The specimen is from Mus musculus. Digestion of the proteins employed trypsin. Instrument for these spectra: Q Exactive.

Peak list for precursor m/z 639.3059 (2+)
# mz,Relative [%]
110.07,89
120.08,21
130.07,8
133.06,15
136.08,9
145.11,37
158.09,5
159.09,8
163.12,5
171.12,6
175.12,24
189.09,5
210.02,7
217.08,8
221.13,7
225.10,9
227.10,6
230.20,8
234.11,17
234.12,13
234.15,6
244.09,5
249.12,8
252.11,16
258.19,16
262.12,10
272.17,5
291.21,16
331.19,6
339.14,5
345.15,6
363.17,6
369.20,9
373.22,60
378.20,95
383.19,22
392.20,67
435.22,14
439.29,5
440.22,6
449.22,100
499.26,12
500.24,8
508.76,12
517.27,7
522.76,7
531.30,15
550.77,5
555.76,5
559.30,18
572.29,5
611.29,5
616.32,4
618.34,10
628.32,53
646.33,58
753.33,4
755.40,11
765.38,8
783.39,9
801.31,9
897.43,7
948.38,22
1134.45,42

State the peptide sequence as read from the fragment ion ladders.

Precursor at m/z 639.3059 and 2+, hence neutral mass 1276.597 Da.

In the b series, reading runs from the N-terminus and begins at a proton (1.007):
b1 258.19: +257.18 = L/I with the terminal +144.10
b2 373.22: +115.03 = D
b3 559.30: +186.08 = W
b4 646.33: +87.03 = S
b5 783.39: +137.06 = H
b6 897.43: +114.04 = N
Delta (MH+ - H2O - last b): 362.16 = residues not identified by this step

Reading, N- to C-terminus: [+144.1021]-LDWSHN[362.16] (unresolved stretches are given as masses). I and L are not distinguished.

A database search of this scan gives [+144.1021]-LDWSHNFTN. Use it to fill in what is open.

Gap 362.16 -> FTN (362.159)
The whole peptide comes to 1276.596 Da, against 1276.597 measured.

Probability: 99%
Peak assignments: imm(H) (110.07), imm(F) (120.08), y1 (133.06), tag ion (145.11), imm(W) (159.09), y2-17 (217.08), int. FT-28 (221.13), int. SH (225.10), a1 (230.20), y2 (234.11), int. NF-28 (234.12), int. FT (249.12), int. HN (252.11), b1 (258.19), int. NF (262.12), int. SHN (339.14), y3-18 (363.17), b2 (373.22), b5-18^2+ (383.19), b5^2+ (392.20), b6-18^2+ (440.22), b6^2+ (449.22), b7^2+ (522.76), a3 (531.30), b3 (559.30), a4 (618.34), b4-18 (628.32), b4 (646.33), a5 (755.40), b5-18 (765.38), b5 (783.39), b6 (897.43)